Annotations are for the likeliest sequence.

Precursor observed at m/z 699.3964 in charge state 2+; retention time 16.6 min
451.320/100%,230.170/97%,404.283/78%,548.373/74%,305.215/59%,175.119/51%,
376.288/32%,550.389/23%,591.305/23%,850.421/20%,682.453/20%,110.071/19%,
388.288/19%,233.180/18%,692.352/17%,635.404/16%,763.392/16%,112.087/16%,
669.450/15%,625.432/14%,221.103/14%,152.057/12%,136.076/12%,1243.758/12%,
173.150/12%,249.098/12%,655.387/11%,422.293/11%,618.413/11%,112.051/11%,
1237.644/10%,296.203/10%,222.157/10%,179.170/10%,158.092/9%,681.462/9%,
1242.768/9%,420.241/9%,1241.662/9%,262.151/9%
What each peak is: 451.320: y1+; 548.373: y2+; 305.215: tag ion; 591.305: b3+; 850.421: b6+; 692.352: b4+; 635.404: y3+; 763.392: b5+
Suggested sequence: [TMTpro]-NGDTASPK[TMTpro]
Reliability: high
Competing matches: none
Modifications: a TMTpro tag on the N-terminus and a TMTpro tag on K8
Molecular formula: C47[13C]14H102N12[15N]4O20
Monoisotopic mass: 1396.7807 Da
Precursor error: -1.8 ppm
Share of listed intensity explained: 35%
Backbone bonds with an ion: 5 of 7
Source protein: Protein disulfide-isomerase (P4HB, P07237)
Residues: 107-114
Neutral mass: 1396.778 Da
Order not fixed by the main ion series: N1-D3

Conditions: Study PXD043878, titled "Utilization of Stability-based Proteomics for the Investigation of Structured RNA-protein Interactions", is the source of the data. The sample is from Homo sapiens. Proteolytic enzyme: trypsin. Fragmentation: HCD; instrument: Orbitrap Exploris 480.